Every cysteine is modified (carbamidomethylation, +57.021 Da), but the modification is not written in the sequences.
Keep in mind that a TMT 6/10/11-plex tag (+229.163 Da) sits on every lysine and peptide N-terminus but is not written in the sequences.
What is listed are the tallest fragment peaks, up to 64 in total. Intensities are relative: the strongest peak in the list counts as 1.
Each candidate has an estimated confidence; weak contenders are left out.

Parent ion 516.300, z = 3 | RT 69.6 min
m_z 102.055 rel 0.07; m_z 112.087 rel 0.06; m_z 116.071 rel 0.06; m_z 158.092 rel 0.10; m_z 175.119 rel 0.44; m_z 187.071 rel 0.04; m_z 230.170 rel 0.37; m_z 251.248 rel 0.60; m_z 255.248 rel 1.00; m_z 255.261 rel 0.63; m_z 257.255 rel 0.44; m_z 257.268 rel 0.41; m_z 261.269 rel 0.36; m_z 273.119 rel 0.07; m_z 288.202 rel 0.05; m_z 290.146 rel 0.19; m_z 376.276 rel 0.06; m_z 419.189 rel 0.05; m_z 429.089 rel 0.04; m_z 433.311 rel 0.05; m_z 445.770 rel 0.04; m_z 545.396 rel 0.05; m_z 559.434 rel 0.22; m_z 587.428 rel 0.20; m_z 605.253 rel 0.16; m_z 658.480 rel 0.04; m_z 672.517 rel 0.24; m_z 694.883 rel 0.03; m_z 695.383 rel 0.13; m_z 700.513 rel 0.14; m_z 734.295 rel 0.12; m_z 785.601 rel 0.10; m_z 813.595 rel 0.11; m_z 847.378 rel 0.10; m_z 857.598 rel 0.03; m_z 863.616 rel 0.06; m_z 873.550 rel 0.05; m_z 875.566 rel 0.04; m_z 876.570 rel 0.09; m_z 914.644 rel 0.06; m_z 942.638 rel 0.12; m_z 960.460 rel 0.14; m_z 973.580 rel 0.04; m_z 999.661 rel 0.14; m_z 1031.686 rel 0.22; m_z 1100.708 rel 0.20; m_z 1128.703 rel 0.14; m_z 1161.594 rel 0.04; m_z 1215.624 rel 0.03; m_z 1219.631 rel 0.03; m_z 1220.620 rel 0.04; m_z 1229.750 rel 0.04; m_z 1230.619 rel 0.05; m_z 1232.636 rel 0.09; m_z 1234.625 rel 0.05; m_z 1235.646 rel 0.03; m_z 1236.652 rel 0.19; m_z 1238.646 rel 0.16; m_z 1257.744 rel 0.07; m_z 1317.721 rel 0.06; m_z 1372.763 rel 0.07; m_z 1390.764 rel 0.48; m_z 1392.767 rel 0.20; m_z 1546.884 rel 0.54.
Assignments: 175.12 y1; 290.15 y2; 419.19 y3; 605.25 y5; 734.30 y6; 847.38 y7; 960.46 y8; 587.43 b1; 700.51 b2; 813.60 b3; 942.64 b4; 999.66 b5; 1128.70 b6; 1257.74 b7; 1372.76 b8; 158.09 y1-NH3; 273.12 y2-NH3; 559.43 a1; 672.52 a2; 785.60 a3; 914.64 a4; 1100.71 a6; 1229.75 a7; 1546.88 parent; 102.06 imm(E); 112.09 imm(R-NH3); 230.17 intact tag
Candidate peptides:
1) KLLEGEEDR - very high, 99%
Matched intensity: 41%; Bond coverage: 8 of 8

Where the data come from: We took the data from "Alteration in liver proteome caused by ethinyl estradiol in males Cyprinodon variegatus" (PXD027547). Sample species: Cyprinodon variegatus. The sample: run type: fraction series; material: liver; sex: male; TMT mix: 5 ethinyl estradiol 100 ng/L pools and 5 solvent control (DMSO) pools; time: 7 days exposure. Digested with trypsin. Analysis was carried out on LTQ Orbitrap Elite.